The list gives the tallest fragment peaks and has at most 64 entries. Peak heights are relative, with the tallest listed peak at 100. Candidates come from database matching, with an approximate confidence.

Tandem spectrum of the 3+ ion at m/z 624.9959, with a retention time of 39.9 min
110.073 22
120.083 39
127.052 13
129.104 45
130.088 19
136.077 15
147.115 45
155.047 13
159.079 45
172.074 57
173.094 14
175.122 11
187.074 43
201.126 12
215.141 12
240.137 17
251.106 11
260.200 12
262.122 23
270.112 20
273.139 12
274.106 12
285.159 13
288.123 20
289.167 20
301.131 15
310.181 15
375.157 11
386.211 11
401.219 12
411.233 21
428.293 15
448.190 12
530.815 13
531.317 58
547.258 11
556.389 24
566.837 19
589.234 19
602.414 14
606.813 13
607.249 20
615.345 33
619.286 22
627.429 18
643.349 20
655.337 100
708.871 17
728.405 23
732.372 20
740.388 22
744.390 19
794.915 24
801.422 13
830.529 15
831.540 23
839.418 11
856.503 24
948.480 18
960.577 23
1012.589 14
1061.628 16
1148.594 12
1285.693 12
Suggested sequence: no confident match
Measured neutral mass: 1871.966 Da

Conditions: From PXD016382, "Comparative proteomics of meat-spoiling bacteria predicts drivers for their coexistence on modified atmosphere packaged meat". Recorded for this sample: material: bacterial cells; medium: meat simulation medium; time: exponential growth phase. For digestion, trypsin was used. The mass spectrometer used was Q Exactive HF-X, with HCD as the fragmentation method.